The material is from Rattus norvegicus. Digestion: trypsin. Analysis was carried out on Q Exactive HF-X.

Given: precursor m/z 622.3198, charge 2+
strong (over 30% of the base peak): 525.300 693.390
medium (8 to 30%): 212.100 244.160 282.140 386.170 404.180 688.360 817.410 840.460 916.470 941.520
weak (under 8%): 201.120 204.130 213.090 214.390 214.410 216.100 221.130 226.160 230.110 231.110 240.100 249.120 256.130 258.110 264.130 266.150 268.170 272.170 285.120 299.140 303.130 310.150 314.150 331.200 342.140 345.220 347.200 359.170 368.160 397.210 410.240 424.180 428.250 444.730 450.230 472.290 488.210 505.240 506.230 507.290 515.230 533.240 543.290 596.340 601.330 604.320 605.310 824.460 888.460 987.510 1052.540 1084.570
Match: SSQTFPAPPSPK, very strong
Chemical formula: C56H86N14O18 | Precursor mass error: +0.5 ppm | Explained intensity: 57% | Backbone bonds with an ion: 7 of 11 | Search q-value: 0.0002 | Protein match: ATP synthase F(0) complex subunit 8 (Mt-atp8, P11608) | Species: Rattus norvegicus | Observed mass: 1242.625 Da | Termini: one end was not made by the enzyme | Order taken from the database: S1-Q3, S10-K12
Peaks accounted for: y3 331.200, y4 428.250, y5 525.300, y6 596.340, y7 693.390, y7(2+) 347.200, y8 840.460, y9 941.520, b3 303.130, b4 404.180, y4-H2O 410.240, y5-H2O 507.290, y10-NH3 1052.540, b3-H2O 285.120, b4-H2O 386.170, b5-H2O 533.240, internal SQ 216.100, internal PAP 266.150